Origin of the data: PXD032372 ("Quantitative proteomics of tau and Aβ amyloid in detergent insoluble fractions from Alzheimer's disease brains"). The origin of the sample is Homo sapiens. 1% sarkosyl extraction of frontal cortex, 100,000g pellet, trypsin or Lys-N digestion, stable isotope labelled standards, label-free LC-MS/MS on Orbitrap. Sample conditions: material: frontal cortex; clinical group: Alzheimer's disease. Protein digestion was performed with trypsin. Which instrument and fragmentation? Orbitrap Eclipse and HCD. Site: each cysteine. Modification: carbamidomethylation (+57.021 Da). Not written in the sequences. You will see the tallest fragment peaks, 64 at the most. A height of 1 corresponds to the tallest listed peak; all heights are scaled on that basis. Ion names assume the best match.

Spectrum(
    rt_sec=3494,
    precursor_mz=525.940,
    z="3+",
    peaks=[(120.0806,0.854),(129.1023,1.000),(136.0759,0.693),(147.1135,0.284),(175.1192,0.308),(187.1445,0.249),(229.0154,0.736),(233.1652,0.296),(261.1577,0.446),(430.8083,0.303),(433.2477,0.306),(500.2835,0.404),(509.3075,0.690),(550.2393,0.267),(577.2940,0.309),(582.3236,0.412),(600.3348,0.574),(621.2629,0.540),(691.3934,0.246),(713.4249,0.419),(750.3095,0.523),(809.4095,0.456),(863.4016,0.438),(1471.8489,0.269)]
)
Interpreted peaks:
y1 +K 147.1135
y2 +N 261.1577
y4 +CE 550.2393
y5 +A 621.2629
y6 +E 750.3095
y7 +L 863.4016
b6 600.3348
b7 +I 713.4249
y1-H2O 129.1023
b6-H2O 582.3236
Candidate: KGDVVTILEACENK [99%]
Molecular formula: C66H114N18O24S
Calculated monoisotopic mass: 1574.7974 Da
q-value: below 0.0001
Protein match: Megakaryocyte-associated tyrosine-protein kinase (MATK, P42679)
Residues: 71-84
Order not fixed by the main ion series: K1-T6, C11-E12